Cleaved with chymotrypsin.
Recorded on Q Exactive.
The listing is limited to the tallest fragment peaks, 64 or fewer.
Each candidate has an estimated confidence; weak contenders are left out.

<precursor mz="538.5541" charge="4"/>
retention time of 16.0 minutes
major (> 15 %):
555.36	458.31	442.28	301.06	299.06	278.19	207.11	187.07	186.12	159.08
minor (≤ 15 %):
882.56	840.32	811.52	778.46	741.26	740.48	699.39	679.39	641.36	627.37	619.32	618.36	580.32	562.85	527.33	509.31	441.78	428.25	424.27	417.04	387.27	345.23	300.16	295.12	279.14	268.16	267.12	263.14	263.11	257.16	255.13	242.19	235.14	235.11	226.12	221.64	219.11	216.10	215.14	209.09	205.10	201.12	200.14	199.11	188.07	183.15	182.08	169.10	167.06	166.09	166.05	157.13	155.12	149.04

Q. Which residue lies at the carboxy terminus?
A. It is leucine or isoleucine (L/I).

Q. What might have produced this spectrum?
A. N[Deamidated]ALKVNQEENKAAGKPAVRL [98%]

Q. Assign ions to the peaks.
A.
  159.08 a(2)
  169.10 internal-PA
  186.12 internal-GK
  187.07 b(2)
  200.14 internal-KA
  242.19 internal-LK
  257.16 internal-AGK
  268.16 internal-PAV
  278.19 y(5)++
  300.16 b(3)
  387.27 y(3)
  424.27 internal-PAVR
  428.25 b(4)
  441.78 y(9)++
  458.31 y(4)
  509.31 b(5)-H2O
  527.33 b(5)
  555.36 y(5)
  562.85 y(11)++
  627.37 y(12)++
  641.36 b(6)
  679.39 y(19)+++
  740.48 y(7)
  811.52 y(8)
  882.56 y(9)

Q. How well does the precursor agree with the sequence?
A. From the calculated m/z, 538.5525, an error of +3.0 ppm follows.

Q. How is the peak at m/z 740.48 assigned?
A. That's y(7) at m/z 740.48, in other words the last 7 residues (GKPAVRL), charge 1+.

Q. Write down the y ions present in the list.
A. y3, y4, y5, y7, y8, y9, y11, y12 and y19.